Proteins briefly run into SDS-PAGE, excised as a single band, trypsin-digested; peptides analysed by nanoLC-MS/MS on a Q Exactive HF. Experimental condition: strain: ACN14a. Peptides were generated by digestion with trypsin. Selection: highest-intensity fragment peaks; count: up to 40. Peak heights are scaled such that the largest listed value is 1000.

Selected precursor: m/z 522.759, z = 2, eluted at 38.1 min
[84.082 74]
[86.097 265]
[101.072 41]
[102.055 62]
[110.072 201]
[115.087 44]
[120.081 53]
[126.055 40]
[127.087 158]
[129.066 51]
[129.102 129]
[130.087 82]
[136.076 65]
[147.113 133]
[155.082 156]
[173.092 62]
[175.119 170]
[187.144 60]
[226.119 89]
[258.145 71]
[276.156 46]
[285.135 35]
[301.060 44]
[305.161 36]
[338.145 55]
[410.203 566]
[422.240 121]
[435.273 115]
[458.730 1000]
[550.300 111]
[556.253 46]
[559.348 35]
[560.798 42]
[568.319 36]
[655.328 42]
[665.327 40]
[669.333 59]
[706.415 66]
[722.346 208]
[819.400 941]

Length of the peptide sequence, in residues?
Its length is 10 residues.

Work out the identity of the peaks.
{"86.097": "imm. L/I", "101.072": "a2", "120.081": "imm. F", "127.087": "int. GP-28", "129.066": "b2", "155.082": "int. GP", "175.119": "y1", "226.119": "b3", "305.161": "b4-18", "410.203": "y7^2", "435.273": "y3", "458.730": "y8^2", "550.300": "y4", "665.327": "y5", "722.346": "y6", "819.400": "y7"}

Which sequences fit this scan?
AGPPGDDIFR (prob. 99%)